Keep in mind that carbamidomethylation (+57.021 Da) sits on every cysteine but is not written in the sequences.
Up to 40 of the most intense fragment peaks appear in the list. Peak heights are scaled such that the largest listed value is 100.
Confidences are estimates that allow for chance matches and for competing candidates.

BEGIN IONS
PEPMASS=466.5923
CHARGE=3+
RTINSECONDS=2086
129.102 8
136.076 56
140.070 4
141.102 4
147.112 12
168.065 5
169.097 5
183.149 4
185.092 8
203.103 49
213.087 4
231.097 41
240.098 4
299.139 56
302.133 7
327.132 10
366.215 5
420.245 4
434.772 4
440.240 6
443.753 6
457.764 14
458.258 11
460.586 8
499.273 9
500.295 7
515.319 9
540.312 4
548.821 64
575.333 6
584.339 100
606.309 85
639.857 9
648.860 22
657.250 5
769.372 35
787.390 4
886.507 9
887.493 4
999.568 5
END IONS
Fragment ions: 147.11 = y1; 515.32 = y5; 886.51 = y8; 443.75 = y8^2+; 500.30 = y9^2+; 548.82 = y10^2+; 366.22 = y10^3+; 584.34 = y11^2+; 648.86 = y12^2+; 231.10 = b2; 302.13 = b3; 129.10 = y1-H2O; 540.31 = y10-NH3^2+; 575.33 = y11-H2O^2+; 639.86 = y12-H2O^2+; 213.09 = b2-H2O; 203.10 = a2; 460.59 = p-H2O^3+; 141.10 = int(AP-CO); 169.10 = int(AP)
Ranking:
  TEAPLNEKPATVK [almost certain]
Calculated mass: 1396.7562 Da | Precursor mass error: -0.8 ppm | Cleavages seen: 7 of 12 | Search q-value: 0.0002 | From protein: Small ribosomal subunit protein uS19A (rps1501, O94715) | Taxon: Schizosaccharomyces pombe | Stretches of unproven order: N6-K8, P9-V12

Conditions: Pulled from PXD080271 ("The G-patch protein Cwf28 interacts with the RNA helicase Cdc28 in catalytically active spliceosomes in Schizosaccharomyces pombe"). Taxonomy: Schizosaccharomyces pombe. Tandem affinity purification of Cwf28-TAP complexes; DTT reduction, iodoacetamide alkylation, overnight trypsin digestion, C18 microtip cleanup; nanoLC C18 60-min gradient on Orbitrap Elite, DDA Top15 HCD; technical duplicates; MaxQuant iBAQ. Sample details: strain: h- cwf28-TAP::KanMX4; genotype: Cwf28 C-terminally TAP-tagged; material: tandem affinity purification eluate from cells; treatment: bait: Cwf28-TAP; medium: YE + 5S, 32 °C; extract: tandem affinity purification, tryptic digest. The proteins had been digested by trypsin. The instrument was LTQ Orbitrap Elite, and the fragmentation method was HCD.